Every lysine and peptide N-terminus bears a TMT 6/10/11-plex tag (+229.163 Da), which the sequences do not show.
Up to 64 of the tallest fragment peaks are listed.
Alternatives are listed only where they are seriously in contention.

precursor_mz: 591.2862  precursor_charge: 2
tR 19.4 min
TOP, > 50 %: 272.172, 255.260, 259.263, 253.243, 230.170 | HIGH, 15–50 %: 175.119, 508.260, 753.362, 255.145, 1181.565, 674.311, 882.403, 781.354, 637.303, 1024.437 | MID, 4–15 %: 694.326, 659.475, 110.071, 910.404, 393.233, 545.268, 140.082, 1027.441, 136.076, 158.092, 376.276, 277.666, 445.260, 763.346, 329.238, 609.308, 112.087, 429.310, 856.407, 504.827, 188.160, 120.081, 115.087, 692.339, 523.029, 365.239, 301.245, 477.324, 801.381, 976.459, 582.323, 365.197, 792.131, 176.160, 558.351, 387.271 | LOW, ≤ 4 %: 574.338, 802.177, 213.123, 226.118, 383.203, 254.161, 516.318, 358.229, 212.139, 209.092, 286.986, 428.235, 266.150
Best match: YDEGSEPR
Match probability: 0.99
Theoretical neutral mass: 1180.5563 Da
Precursor error: +1.3 ppm
Share of listed intensity explained: 52%
Bond coverage: 7 of 7
Peptide ends: one end was not made by the enzyme
Matched peaks: 175.119: y1 +R, 272.172: y2 +P, 545.268: y5 +GSE, 674.311: y6 +E, 393.233: b1 +Y, 508.260: b2 +D, 637.303: b3 +E, 694.326: b4 +G, 781.354: b5 +S, 910.404: b6 +E, 158.092: y1-NH3, 254.161: y2-H2O, 255.145: y2-NH3, 383.203: y3-H2O, 763.346: b5-H2O, 365.239: a1, 609.308: a3, 753.362: a5, 882.403: a6, 1181.565: precursor, 112.087: imm. R-NH3, 136.076: imm. Y, 230.170: whole tag

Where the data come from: The sample analysed here came from Lathyrus oleraceus subsp. oleraceus. Experimental condition: material: seed protein isolate. Digested with trypsin. The measurements were made on Q Exactive.